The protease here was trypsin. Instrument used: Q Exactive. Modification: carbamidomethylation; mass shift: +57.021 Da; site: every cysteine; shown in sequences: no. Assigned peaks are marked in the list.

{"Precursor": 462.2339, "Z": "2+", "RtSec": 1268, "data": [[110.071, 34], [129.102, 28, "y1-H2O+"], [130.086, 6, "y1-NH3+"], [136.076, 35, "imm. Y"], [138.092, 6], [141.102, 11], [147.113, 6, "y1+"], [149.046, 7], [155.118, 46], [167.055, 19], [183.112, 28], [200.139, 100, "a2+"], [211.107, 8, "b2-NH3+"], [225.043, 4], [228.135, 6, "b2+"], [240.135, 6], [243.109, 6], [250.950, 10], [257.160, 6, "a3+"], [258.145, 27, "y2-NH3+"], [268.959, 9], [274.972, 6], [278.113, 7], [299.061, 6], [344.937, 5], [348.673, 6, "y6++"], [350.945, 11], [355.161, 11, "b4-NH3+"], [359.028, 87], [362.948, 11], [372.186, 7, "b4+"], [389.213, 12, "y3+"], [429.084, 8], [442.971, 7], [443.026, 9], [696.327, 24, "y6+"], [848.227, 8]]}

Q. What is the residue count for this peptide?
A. 8 residues long.

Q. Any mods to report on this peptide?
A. No modifications to list.

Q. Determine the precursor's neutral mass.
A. 922.453 Da. Working: subtract the proton mass 1.00728 from the m/z, then multiply by 2.

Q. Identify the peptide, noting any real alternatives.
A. NLGSYNQK
Confidence in the match: highly likely, 90%

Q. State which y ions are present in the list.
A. y1, y3 and y6.

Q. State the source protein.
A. Lipoprotein (HMPREF9195_00249, A0AA87NRG9, Treponema medium), residues 513 to 520.

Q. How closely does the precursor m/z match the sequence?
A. The computed m/z is 462.2327; the error is therefore +2.6 ppm.

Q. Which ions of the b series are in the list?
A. b2 and b4.